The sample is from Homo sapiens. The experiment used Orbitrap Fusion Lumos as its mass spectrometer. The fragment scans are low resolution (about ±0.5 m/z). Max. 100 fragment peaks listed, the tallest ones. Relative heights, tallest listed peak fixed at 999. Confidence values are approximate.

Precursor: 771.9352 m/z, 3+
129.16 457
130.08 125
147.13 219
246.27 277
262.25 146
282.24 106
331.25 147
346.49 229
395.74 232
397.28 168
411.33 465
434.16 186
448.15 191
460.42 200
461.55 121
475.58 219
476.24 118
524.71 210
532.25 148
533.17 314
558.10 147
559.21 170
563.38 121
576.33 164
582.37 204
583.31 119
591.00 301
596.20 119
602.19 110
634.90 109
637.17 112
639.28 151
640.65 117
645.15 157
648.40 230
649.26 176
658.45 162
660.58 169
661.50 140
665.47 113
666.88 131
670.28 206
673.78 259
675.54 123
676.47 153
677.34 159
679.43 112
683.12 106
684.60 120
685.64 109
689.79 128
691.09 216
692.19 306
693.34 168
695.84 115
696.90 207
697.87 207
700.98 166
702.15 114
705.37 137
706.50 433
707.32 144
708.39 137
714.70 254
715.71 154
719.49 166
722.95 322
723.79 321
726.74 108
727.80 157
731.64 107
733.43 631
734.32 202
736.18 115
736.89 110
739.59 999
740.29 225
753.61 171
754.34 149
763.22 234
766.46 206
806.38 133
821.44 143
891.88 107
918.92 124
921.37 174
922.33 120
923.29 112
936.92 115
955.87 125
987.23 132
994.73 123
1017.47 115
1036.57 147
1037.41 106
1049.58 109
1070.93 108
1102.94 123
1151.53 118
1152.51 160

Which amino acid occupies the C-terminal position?
Lysine, written K.

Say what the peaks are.
147.13 [y1+ +K], 262.25 [y2+ +D], 448.15 [y4+ +GE], 806.38 [y7+ +DDQ], 921.37 [y8+ +D], 1151.53 [y10+ +DD], 891.88 [y15++], 532.25 [b4+], 331.25 [b5++ +E], 395.74 [b6++ +E], 524.71 [b8++ +EE], 582.37 [b9++ +D], 434.16 [b4-H3PO4+], 282.24 [b5-H3PO4++], 692.19 [b6-H3PO4+], 411.33 [b7-H3PO4++], 533.17 [b9-H3PO4++], 591.00 [b10-H3PO4++], 648.40 [b11-H3PO4++], 129.16 [a1+], 576.33 [y5+ or y10++], 763.22 [b13-H3PO4++ or y13++], 739.59 [precursor-H3PO4+++], 693.34 [b6-H3PO4+ M+1], 922.33 [y8+ M+1]

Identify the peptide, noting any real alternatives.
* RS[+79.9663]AHEEEEDDDDDDQGEDK - 99%

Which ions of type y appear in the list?
y1, y2, y4, y7, y8, y10 and y15.

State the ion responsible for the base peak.
The annotation at m/z 739.59 is precursor-H3PO4+++, which stands for the whole peptide after loss of phosphoric acid.